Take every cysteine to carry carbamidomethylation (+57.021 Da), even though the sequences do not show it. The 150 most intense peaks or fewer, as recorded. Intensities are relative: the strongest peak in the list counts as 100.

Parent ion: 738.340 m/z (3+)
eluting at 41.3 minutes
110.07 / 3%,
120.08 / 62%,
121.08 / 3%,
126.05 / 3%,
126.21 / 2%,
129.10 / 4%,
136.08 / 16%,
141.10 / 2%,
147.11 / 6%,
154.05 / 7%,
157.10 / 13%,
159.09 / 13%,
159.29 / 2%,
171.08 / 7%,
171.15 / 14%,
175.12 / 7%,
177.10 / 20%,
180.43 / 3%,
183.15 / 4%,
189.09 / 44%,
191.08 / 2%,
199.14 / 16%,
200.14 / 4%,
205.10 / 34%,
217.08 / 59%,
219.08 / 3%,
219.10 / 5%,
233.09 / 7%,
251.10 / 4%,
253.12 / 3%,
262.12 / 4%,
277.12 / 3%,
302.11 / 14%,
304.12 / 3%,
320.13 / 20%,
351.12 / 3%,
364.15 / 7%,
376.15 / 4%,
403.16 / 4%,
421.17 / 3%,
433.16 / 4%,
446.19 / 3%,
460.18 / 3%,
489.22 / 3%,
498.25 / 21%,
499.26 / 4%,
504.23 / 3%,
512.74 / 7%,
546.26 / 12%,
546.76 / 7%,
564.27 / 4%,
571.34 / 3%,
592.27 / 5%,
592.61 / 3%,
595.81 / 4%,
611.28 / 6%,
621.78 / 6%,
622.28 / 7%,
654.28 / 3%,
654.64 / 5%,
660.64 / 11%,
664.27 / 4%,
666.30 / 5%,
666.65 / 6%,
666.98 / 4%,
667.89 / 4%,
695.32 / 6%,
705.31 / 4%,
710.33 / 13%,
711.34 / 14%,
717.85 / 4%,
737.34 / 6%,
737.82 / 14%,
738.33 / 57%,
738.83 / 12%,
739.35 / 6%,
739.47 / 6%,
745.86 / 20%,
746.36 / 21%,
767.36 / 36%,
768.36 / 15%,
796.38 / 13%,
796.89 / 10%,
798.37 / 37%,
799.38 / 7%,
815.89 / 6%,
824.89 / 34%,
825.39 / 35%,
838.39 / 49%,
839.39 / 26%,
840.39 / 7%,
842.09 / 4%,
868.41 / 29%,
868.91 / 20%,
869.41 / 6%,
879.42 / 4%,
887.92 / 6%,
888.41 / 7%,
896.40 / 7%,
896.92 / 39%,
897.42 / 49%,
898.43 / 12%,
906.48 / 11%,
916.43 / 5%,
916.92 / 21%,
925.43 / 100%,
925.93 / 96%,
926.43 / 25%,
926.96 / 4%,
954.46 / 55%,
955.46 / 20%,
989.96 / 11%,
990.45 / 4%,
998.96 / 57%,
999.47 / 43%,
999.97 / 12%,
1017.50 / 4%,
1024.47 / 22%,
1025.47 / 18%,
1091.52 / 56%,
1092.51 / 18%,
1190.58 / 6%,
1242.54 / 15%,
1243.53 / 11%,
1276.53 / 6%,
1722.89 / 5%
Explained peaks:
m/z 175.12: y1 +R
m/z 564.27: y6
m/z 711.34: y7 +F
m/z 798.37: y8 +S
m/z 954.46: y10 +GV
m/z 1091.52: y11 +H
m/z 546.26: y11++
m/z 1190.58: y12 +V
m/z 745.86: y15++ +GGW
m/z 796.38: y16++ +T
m/z 824.89: y17++ +G
m/z 868.41: y18++ +S
m/z 896.92: y19++ +G
m/z 925.43: y20++ +G
m/z 998.96: y21++ +F
m/z 217.08: b2 +SE
m/z 364.15: b3 +F
m/z 421.17: b4 +G
m/z 815.89: y17-H2O++
m/z 887.92: y19-H2O++
m/z 916.43: y20-H2O++
m/z 916.92: y20-NH3++
m/z 989.96: y21-H2O++
m/z 403.16: b4-H2O
m/z 460.18: b5-H2O
m/z 189.09: a2
m/z 129.10: internal GV-CO
m/z 157.10: internal GV
m/z 177.10: internal FG-CO
m/z 205.10: internal FG
m/z 262.12: internal FGG
m/z 277.12: internal EF
m/z 110.07: H immonium
m/z 120.08: F immonium
m/z 159.09: W immonium
m/z 121.08: F immonium M+1
m/z 546.76: y11++ M+1
m/z 746.36: y15++ M+1
m/z 825.39: y17++ M+1
m/z 868.91: y18++ M+1
m/z 869.41: y18++ M+2
m/z 888.41: y19-H2O++ M+1
m/z 897.42: y19++ M+1
m/z 925.93: y20++ M+1
m/z 926.43: y20++ M+2
m/z 955.46: y10 M+1
m/z 999.47: y21++ M+1
m/z 999.97: y21++ M+2
Best match: SEFGGSGTGGWVHGVSFSASGSR, 99%
PTMs: none
Elemental formula: C95H137N29O33
Monoisotopic mass: 2211.9934 Da
Intensity explained: 62%
Bonds covered: 14 of 22
Source protein: Actin-related protein 2/3 complex subunit 1A (ARPC1A, Q92747)
Residues: 196-218
Precursor neutral mass: 2211.998 Da
Order not fixed by the main ion series: S1-E2, G9-W11, G14-V15, S18-S22

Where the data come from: Species: Homo sapiens. Fragmented using HCD.